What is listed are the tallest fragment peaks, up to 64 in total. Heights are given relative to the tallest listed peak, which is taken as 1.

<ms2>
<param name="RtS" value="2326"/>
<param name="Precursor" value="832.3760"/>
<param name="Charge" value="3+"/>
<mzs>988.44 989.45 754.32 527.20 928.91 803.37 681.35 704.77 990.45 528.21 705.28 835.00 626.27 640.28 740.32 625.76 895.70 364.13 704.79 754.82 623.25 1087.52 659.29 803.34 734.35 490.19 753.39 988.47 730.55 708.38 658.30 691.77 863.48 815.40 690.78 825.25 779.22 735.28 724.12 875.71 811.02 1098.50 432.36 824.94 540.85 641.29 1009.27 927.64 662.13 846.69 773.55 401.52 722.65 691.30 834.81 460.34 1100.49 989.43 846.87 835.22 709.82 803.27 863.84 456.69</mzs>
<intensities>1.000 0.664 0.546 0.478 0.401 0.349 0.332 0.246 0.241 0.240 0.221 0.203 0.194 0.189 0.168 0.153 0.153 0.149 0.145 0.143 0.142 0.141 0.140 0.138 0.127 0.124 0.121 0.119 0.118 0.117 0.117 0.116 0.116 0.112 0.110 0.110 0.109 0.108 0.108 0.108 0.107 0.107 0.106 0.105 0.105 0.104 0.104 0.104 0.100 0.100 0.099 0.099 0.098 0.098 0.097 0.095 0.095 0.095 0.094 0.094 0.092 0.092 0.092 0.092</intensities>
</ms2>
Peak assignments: 364.13 y3 +C(cam)GK | 527.20 y4 +Y | 640.28 y5 +I | 803.37 y6 +Y | 988.44 y8 +GQ | 1087.52 y9 +V | 626.27 y10^2+ +Y | 681.35 b6 | 456.69 b8^2+ +AC(cam) | 1098.50 b10 +EG | 704.77 b12^2+ +M(ox)Y | 754.32 b13^2+ +V | 846.87 b15^2+ +GQ | 928.91 b16^2+ +Y | 734.35 b7-H2O | 623.25 b11^2+ or y5-NH3 | 641.29 y5 iso1
Best match: VTHLMVAC(cam)EGM(ox)YVGQYIYC(cam)GK
Certainty: 95%
Other contenders: -
PTMs: carbamidomethylation on C8, oxidation on M11 and carbamidomethylation on C19; Theoretical neutral mass: 2494.1153 Da; Precursor mass error: -3.7 ppm; Intensity explained: 43%; Backbone bonds with an ion: 10 of 20; Stretches of unproven order: V1-V6, A7-C8, E9-G10, G14-Q15, C19-K21

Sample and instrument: Sample organism: Euglena gracilis. The sample: strain: NIES-48; material: cells; treatment: aerobic; medium: nitrogen-free modified Cramer-Myers medium pH 3.5; extract: K-epsilon-GG ubiquitin remnant peptide enrichment; method: timsTOF HT, 60 min gradient, DDA. The digestion used trypsin. Expect fragment mass errors of up to 0.5 m/z.